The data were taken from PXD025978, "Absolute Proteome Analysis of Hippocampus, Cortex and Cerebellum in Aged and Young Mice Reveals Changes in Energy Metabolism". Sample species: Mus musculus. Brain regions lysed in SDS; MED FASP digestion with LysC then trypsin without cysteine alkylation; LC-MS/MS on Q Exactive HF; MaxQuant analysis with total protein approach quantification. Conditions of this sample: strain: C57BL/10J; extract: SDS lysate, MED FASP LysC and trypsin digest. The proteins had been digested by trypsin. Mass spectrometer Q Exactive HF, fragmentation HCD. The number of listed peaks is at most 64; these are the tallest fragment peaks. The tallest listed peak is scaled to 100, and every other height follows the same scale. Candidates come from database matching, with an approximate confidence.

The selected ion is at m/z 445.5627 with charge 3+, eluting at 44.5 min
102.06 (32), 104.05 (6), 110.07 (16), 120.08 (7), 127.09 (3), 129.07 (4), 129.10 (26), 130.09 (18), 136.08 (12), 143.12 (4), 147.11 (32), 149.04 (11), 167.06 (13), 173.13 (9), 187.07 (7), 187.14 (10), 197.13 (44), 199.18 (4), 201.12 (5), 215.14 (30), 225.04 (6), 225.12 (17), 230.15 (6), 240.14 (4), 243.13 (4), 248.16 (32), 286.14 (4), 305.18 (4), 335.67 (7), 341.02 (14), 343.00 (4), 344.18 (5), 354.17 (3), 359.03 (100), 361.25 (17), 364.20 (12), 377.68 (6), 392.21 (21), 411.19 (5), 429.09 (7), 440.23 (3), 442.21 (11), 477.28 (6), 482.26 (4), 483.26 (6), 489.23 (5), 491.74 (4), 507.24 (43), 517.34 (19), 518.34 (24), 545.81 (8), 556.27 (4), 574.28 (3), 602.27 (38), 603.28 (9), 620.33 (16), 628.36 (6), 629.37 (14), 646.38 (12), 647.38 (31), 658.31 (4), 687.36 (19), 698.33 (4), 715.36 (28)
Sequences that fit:
1. ERVCNLIDSGTK (prob. 99%)
Elemental formula: C54H95N17O20S | Neutral mass: 1333.666 Da | Residues the ladder does not order: E1-N5
Fragment ions:
102.06 → a1
129.10 → y1-H2O
130.09 → y1-NH3
147.11 → y1
230.15 → y2-H2O
248.16 → y2
305.18 → y3
392.21 → y4
489.23 → y5-H2O
507.24 → y5
574.28 → a5
602.27 → b5
620.33 → y6
687.36 → a6
698.33 → b6-NH3
715.36 → b6